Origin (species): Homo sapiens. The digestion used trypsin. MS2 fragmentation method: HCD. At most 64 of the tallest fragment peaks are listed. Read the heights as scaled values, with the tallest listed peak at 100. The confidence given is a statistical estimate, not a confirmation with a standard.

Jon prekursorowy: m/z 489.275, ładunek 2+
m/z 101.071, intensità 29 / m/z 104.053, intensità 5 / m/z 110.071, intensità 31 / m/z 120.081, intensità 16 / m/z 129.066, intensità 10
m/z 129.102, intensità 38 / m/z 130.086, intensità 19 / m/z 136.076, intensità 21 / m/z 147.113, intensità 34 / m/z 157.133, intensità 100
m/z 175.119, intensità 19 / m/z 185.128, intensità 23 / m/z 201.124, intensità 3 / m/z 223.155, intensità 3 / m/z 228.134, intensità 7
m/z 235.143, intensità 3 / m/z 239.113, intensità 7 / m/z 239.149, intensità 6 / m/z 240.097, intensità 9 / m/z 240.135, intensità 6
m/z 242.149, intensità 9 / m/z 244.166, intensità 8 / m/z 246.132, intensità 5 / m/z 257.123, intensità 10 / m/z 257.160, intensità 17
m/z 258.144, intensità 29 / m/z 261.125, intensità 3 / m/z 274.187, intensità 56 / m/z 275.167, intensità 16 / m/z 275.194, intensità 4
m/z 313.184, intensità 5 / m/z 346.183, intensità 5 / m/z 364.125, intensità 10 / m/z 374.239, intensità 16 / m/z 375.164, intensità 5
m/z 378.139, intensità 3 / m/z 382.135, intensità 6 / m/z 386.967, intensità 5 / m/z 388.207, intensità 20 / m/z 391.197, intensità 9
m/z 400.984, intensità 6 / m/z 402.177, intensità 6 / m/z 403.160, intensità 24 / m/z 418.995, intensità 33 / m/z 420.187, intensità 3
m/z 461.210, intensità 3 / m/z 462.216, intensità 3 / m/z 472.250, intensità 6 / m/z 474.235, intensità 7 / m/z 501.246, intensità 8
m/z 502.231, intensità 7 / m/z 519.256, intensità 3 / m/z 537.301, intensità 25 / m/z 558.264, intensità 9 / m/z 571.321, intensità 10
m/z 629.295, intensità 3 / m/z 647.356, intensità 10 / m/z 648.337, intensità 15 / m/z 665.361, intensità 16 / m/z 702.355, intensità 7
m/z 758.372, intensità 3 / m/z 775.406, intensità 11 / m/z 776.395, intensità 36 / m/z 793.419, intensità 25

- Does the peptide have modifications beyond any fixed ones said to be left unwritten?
  Negative.

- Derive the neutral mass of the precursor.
  976.535 Da, obtained as 2 × (m/z − 1.00728).

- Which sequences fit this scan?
  1) ALQQYVQK - secure

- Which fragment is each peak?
  157.133 -> a2 | 129.102 -> y1-H2O | 776.395 -> y6-NH3 | 147.113 -> y1 | 101.071 -> imm(Q) | 258.144 -> y2-NH3 | 793.419 -> y6 | 537.301 -> y4 | 185.128 -> b2 | 136.076 -> imm(Y) | 130.086 -> y1-NH3 | 257.160 -> y2-H2O | 374.239 -> y3 | 665.361 -> y5 | 648.337 -> y5-NH3 | 257.123 -> internal QQ | 391.197 -> internal QYV | 242.149 -> internal LQ | 228.134 -> internal VQ | 313.184 -> b3 | 519.256 -> internal QQYV | 420.187 -> internal QQY

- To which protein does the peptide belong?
  Cilia- and flagella-associated protein 58 (CFAP58, Q5T655), residues 241 to 248.

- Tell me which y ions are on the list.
  y1, y3, y4, y5 and y6.

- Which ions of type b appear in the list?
  b2 and b3.

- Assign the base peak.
  Assignment for m/z 157.133: a2, i.e. the first 2 residues (AL), charge 1+, minus CO.